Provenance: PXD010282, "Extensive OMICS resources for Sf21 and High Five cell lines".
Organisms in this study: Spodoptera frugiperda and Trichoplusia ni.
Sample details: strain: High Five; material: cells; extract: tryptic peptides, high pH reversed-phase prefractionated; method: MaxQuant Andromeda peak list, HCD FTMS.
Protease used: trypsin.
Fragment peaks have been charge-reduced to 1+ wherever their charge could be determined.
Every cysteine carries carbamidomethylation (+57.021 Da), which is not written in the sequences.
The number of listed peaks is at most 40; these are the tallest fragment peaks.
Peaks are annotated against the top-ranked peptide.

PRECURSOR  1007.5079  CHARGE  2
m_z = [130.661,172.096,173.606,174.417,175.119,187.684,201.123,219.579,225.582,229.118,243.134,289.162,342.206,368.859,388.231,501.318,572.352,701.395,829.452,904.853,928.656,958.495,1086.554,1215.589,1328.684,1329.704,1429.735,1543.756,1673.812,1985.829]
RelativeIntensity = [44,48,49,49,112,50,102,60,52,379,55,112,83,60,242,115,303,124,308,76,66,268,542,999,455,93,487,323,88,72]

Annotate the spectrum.
175.119 y1 +R | 289.162 y2 +N | 388.231 y3 +V | 501.318 y4 +L | 572.352 y5 +A | 701.395 y6 +E | 829.452 y7 +Q | 958.495 y8 +E | 1086.554 y9 +Q | 1215.589 y10 +E | 1328.684 y11 +L | 1429.735 y12 +T | 1543.756 y13 +N | 229.118 b2 +VE | 342.206 b3 +L | 201.123 a2 | 243.134 internal EL

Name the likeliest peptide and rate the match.
VELENTLEQEQEALVNR, 0.99

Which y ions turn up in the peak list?
y1, y2, y3, y4, y5, y6, y7, y8, y9, y10, y11, y12 and y13.

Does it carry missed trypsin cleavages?
None.

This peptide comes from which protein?
Coiled-coil domain-containing protein 6 isoform X1 (LOC118282320, A0A2H1V6X2, Spodoptera frugiperda), residues 181 to 197; it is shared, with other genes numbering 1.

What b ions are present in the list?
b2 and b3.